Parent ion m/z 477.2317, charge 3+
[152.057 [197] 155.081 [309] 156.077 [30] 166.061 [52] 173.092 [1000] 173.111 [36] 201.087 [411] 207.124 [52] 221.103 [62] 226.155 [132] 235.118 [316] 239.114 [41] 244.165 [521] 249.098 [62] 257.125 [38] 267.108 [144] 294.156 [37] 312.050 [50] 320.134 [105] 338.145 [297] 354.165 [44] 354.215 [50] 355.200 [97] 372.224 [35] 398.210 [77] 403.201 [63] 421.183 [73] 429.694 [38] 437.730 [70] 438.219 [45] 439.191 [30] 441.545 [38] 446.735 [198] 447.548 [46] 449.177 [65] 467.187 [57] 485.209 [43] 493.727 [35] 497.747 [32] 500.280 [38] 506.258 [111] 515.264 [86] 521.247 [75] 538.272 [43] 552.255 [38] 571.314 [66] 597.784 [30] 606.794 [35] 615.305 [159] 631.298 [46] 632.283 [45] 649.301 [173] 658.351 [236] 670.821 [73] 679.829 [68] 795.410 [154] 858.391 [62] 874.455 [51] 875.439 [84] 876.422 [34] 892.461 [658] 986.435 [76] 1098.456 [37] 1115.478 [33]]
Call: AEAEHPHSAQQPK
Confidence: 99%
Modifications: none; Formula: C60H92N20O21; Calculated mass: 1428.6746 Da; Intensity explained: 78%; Protein match: Large ribosomal subunit protein uL13 (rplM, Q1LRD0); Position in protein: 126-138; Species: Cupriavidus metallidurans; Specificity: one end was not made by the enzyme; Order taken from the database: A3-E4, P12-K13
Peaks accounted for:
  244.17 y2
  372.22 y3
  500.28 y4
  571.31 y5
  658.35 y6
  795.41 y7
  398.21 y7^2+
  892.46 y8
  446.74 y8^2+
  515.26 y9^2+
  615.31 y11^2+
  679.83 y12^2+
  201.09 b2
  226.16 y2-H2O
  354.22 y3-H2O
  355.20 y3-NH3
  874.46 y8-H2O
  875.44 y8-NH3
  437.73 y8-H2O^2+
  438.22 y8-NH3^2+
  506.26 y9-H2O^2+
  606.79 y11-NH3^2+
  670.82 y12-H2O^2+
  421.18 b8-H2O^2+
  173.09 a2
  207.12 int HP-CO
  235.12 int HP
  239.11 int EH-CO
  249.10 int EH-H2O
  257.13 int QQ
  267.11 int EH
  320.13 int AEH-H2O
  338.15 int AEH
  467.19 int EAEH
  521.25 int PHSAQ
  649.30 int PHSAQQ

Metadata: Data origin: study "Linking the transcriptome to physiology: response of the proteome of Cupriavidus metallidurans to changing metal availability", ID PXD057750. Species of origin: Cupriavidus metallidurans CH34. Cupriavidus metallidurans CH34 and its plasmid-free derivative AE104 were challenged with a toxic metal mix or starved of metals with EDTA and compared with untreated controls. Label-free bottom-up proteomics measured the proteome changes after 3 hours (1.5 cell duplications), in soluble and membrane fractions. The sample: medium: Tris-buffered mineral salt medium with sodium gluconate. Digestion enzyme: trypsin. Measured on Orbitrap Exploris 480 (HCD).